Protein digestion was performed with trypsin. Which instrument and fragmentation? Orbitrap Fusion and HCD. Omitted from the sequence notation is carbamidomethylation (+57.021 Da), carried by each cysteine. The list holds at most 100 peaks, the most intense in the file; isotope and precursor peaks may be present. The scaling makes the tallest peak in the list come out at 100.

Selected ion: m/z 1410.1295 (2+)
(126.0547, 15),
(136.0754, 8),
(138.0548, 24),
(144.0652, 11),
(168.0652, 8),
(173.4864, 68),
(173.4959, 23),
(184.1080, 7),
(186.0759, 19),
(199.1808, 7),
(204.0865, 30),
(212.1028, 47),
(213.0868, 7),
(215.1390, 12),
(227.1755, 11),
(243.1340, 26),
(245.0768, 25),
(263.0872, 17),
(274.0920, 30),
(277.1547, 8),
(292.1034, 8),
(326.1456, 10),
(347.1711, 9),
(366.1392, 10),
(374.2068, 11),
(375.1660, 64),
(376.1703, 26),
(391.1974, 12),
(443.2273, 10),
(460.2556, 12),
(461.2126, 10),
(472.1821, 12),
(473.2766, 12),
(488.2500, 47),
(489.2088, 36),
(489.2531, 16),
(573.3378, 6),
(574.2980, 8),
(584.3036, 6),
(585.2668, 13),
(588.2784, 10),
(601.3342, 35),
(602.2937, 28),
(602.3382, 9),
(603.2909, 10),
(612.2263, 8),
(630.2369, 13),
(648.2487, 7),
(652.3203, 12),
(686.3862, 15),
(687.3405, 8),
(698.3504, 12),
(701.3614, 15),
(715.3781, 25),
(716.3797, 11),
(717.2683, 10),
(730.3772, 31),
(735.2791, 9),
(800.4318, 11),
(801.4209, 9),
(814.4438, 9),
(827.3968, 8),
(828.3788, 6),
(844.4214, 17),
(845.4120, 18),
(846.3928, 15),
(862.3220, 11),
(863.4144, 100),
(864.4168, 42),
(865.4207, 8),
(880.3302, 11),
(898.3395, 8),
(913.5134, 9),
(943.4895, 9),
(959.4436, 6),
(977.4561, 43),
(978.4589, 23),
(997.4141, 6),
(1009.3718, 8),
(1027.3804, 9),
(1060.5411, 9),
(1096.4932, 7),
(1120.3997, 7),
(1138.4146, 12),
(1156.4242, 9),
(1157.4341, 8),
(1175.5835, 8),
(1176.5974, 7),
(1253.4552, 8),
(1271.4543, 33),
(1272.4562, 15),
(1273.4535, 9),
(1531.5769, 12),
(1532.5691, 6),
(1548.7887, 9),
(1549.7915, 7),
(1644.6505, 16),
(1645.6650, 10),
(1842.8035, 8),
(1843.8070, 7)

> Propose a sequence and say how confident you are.
GSTEGSESYEEDPYLVVNPNYLLED
Reliability: very high
Not ruled out: none found

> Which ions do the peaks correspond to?
263.0872 [y2] | 652.3203 [y5] | 863.4144 [y7] | 977.4561 [y8] | 1175.5835 [y10] | 1548.7887 [y13] | 648.2487 [b7] | 735.2791 [b8] | 898.3395 [b9] | 1027.3804 [b10] | 1156.4242 [b11] | 1271.4543 [b12] | 1531.5769 [b14] | 1644.6505 [b15] | 1842.8035 [b17] | 245.0768 [y2-H2O] | 845.4120 [y7-H2O] | 846.3928 [y7-NH3] | 959.4436 [y8-H2O] | 630.2369 [b7-H2O] | 717.2683 [b8-H2O] | 880.3302 [b9-H2O] | 1009.3718 [b10-H2O] | 1138.4146 [b11-H2O] | 1253.4552 [b12-H2O] | 326.1456 [NPN internal] | 374.2068 [PYL internal] | 375.1660 [PNY internal] | 391.1974 [NYL internal] | 473.2766 [PYLV internal] | 488.2500 [PNYL internal] | 489.2088 [NPNY internal] | 601.3342 [PNYLL internal] | 686.3862 [PYLVVN internal] | 730.3772 [PNYLLE internal] | 136.0754 [imm. Y] | 376.1703 [PNY internal+i] | 489.2531 [PNYL internal+i] | 602.3382 [PNYLL internal+i] | 864.4168 [y7+i] | 865.4207 [y7+2i] | 978.4589 [y8+i] | 1157.4341 [b11+i] | 1272.4562 [b12+i] | 1273.4535 [b12+2i] | 1532.5691 [b14+i] | 1549.7915 [y13+i] | 1645.6650 [b15+i] | 1843.8070 [b17+i]

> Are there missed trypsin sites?
None were missed.